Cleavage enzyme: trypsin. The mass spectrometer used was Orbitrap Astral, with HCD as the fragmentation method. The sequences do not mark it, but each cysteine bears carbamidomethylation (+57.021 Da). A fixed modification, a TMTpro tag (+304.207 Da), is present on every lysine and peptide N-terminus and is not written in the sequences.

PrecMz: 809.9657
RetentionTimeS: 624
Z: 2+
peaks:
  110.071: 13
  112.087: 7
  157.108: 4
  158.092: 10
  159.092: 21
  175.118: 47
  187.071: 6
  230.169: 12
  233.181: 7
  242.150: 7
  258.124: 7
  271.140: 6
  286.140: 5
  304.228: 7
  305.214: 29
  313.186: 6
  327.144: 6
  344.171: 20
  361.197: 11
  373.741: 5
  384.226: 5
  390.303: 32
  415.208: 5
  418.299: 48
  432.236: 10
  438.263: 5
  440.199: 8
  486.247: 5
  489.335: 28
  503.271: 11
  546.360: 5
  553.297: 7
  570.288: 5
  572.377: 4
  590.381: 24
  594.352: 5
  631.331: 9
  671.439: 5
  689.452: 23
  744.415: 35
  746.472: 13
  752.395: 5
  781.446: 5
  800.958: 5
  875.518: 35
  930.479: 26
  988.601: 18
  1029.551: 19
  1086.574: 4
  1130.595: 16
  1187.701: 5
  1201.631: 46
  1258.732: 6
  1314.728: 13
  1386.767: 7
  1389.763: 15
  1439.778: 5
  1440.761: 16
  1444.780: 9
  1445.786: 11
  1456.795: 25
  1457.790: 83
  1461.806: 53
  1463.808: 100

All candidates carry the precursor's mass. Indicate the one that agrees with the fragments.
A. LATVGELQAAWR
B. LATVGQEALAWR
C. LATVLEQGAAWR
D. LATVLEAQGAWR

A: LATVGELQAAWR.

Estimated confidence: confident
Annotation: 112.087 R-17 immonium | 157.108 y1-18 | 158.092 y1-17 | 159.092 W immonium | 175.118 y1 | 187.071 GE internal | 242.150 LQ internal | 258.124 AW internal | 271.140 QAA internal | 286.140 VGE internal | 305.214 intact tag | 313.186 LQA internal | 344.171 y2-17 | 361.197 y2 | 384.226 LQAA internal | 390.303 a1 | 415.208 y3-17 | 418.299 b1 | 432.236 y3 | 486.247 y4-17 | 489.335 b2 | 503.271 y4 | 572.377 b3-18 | 590.381 b3 | 631.331 y5 | 671.439 b4-18 | 689.452 b4 | 744.415 y6 | 746.472 b5 | 800.958 p-18(2+) | 875.518 b6 | 930.479 y8 | 988.601 b7 | 1029.551 y9 | 1130.595 y10 | 1187.701 b9 | 1201.631 y11 | 1258.732 b10